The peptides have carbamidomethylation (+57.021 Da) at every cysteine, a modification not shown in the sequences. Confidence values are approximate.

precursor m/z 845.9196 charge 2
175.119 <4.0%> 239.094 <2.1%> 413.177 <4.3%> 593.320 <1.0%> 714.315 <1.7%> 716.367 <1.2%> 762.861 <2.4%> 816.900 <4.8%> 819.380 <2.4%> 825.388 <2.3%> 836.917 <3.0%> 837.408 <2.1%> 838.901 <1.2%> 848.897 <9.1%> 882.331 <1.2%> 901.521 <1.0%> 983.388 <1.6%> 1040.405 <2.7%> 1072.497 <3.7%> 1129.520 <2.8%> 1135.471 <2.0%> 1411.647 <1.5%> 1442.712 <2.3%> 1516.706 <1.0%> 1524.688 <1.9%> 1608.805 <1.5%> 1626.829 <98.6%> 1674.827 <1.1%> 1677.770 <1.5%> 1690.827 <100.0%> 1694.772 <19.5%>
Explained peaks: no assignments
Possible sequences: unassigned
Neutral mass: 1689.825 Da

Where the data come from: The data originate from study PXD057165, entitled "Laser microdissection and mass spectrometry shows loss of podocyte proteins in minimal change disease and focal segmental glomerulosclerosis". Organism(s): Homo sapiens. Recorded for this sample: material: kidney glomeruli (laser-microdissected, FFPE biopsy); clinical group: primary focal segmental glomerulosclerosis. Proteins were cut into peptides with trypsin. These spectra were measured on Q Exactive.